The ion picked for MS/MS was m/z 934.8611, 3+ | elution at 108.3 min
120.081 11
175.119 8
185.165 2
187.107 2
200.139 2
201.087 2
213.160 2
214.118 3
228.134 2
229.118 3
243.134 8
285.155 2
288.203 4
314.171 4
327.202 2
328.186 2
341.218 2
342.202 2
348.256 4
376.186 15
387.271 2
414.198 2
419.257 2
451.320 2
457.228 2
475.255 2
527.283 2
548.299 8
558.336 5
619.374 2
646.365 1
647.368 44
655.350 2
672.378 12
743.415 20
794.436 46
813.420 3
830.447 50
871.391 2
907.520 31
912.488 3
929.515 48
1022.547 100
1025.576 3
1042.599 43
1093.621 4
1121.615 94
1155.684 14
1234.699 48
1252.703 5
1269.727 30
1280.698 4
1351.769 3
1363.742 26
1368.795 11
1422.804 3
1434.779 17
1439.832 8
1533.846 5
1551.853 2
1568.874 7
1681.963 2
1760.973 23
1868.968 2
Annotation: 120.081 immonium F, 175.119 y1, 185.165 int. VI-CO, 187.107 int. VS, 200.139 int. NL-CO, 201.087 int. EA, 213.160 int. VI, 214.118 int. VN, 228.134 int. NL, 229.118 int. EV, 243.134 int. IE, 285.155 int. AVN, 288.203 y2, 314.171 int. IEA, 327.202 int. VNL, 328.186 int. LDV, 341.218 int. NLL, 342.202 int. VIE, 376.186 int. EVF, 387.271 y3, 414.198 int. EAVN, 419.257 b1, 457.228 int. DVIE, 475.255 int. VFLD, 548.299 b2, 558.336 y5, 619.374 a3, 647.368 b3, 655.350 y6-NH3, 672.378 y6, 743.415 y7, 794.436 b4, 813.420 y8-NH3, 830.447 y8, 907.520 b5, 912.488 y9-NH3, 929.515 y9, 1022.547 b6, 1025.576 y10-NH3, 1042.599 y10, 1093.621 a7, 1121.615 b7, 1155.684 y11, 1234.699 b8, 1252.703 y12-NH3, 1269.727 y12, 1351.769 y13-NH3, 1363.742 b9, 1368.795 y13, 1422.804 y14-NH3, 1434.779 b10, 1439.832 y14, 1533.846 b11, 1551.853 y15-NH3, 1568.874 y15, 1681.963 y16, 1760.973 b13
Top candidate: [+304.2071]-NEVFLDVIEAVNLLVSANGNVLR
Estimated probability: 0.99
Modifications: a TMTpro tag on the N-terminus
Chemical formula: C119[13C]7H209N31[15N]2O38
Calculated monoisotopic mass: 2801.5612 Da
Mass error: +0.1 ppm
Intensity explained: 98%
Bonds covered: 21 of 22
Protein: AP-1 complex subunit mu-1 (Ap1m1, Q32Q06)
Protein positions: 169-191
Species: Rattus norvegicus
Order not fixed by the main ion series: G19-N20

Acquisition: Taxon: Rattus norvegicus. The digesting enzyme was trypsin. Data acquired on Q Exactive HF.